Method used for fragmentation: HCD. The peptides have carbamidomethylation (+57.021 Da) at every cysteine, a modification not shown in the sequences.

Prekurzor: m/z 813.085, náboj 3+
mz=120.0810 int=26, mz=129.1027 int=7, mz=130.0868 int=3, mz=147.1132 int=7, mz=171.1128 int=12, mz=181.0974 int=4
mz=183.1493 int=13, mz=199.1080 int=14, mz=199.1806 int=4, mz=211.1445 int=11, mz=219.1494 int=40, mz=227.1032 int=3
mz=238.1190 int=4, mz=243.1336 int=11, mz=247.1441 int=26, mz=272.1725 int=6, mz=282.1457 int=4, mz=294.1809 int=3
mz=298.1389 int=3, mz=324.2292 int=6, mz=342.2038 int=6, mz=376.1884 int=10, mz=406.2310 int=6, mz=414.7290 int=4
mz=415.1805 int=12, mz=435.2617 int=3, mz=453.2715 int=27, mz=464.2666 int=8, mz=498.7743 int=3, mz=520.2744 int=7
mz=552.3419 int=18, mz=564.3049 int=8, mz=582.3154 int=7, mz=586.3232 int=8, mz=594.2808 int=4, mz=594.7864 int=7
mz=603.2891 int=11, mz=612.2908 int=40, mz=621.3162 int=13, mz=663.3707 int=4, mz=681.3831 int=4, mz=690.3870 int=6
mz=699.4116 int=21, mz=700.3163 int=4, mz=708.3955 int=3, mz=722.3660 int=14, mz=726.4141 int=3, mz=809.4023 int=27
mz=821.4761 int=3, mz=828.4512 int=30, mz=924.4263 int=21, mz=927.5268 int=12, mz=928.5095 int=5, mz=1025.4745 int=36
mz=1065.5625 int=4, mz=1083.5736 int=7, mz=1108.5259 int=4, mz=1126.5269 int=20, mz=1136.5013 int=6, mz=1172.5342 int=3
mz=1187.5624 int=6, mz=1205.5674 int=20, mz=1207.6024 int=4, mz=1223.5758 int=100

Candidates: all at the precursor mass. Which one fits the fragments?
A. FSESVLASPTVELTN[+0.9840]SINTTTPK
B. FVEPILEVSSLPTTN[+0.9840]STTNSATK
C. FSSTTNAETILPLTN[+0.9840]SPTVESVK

Select B (FVEPILEVSSLPTTN[+0.9840]STTNSATK). The b and y ion matches total 1 for A, 17 for B and 1 for C.

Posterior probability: 99%
Peak assignments: 120.0810 immonium F | 129.1027 y1-H2O | 130.0868 y1-NH3 | 147.1132 y1 | 171.1128 int. PT-CO | 181.0974 int. PT-H2O | 183.1493 int. PI-CO | 199.1080 int. PT | 211.1445 int. PI | 219.1494 a2 | 227.1032 int. EP | 243.1336 int. LE | 247.1441 b2 | 324.2292 int. PIL | 342.2038 int. LEV | 376.1884 b3 | 406.2310 y4 | 415.1805 int. PTTN[+0.9840] | 453.2715 int. EPIL | 520.2744 y5 | 552.3419 int. PILEV | 586.3232 b5 | 603.2891 y12-H2O++ | 612.2908 y12++ | 621.3162 y6 | 699.4116 b6 | 722.3660 y7 | 809.4023 y8 | 828.4512 b7 | 924.4263 y9 | 927.5268 b8 | 1025.4745 y10 | 1083.5736 b10-H2O | 1108.5259 y11-H2O | 1126.5269 y11 | 1205.5674 y12-H2O | 1223.5758 y12